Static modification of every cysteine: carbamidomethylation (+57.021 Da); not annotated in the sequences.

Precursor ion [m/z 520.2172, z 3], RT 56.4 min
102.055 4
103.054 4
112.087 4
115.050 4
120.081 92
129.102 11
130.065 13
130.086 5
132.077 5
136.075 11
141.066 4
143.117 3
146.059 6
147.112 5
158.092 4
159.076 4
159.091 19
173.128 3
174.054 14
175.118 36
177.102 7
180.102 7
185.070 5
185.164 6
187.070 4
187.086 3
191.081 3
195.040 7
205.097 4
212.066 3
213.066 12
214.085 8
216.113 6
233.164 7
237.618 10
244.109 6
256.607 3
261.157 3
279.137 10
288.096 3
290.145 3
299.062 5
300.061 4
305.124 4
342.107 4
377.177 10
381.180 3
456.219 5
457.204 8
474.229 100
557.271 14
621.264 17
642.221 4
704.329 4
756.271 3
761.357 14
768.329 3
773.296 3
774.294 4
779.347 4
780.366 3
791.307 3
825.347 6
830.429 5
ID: NW(kyn)GEGWGFM(ox)PSDR
Match probability: 85%
Elemental formula: C68H91N19O22S; Monoisotopic mass: 1557.6307 Da; Error: -0.6 ppm; Intensity explained: 64%; Bond coverage: 8 of 12; Precursor neutral mass: 1557.630 Da; Order taken from the database: N1-W2, G3-W6
Assignments:
102.055 immonium E
112.087 immonium R-17
120.081 immonium F
158.092 y1-17
159.076 internal GE-28
159.091 immonium W
175.118 y1
177.102 internal GF-28
187.070 internal GE
205.097 internal GF
216.113 internal GW-28
237.618 y4^2
244.109 internal GW
288.096 b2-17
290.145 y2
305.124 b2
377.177 y3
456.219 y4-18
457.204 y4-17
474.229 y4
621.264 y5
704.329 y6-64
761.357 y7-64
768.329 y6
773.296 b7-18
791.307 b7
825.347 y7

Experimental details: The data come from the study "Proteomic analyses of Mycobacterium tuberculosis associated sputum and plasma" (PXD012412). Organisms in this study: Mycobacterium tuberculosis and Homo sapiens. Experimental condition: extract: FASP tryptic digest. The protein sample was treated with trypsin for digestion. The spectra come from Q Exactive, and fragmentation was by HCD.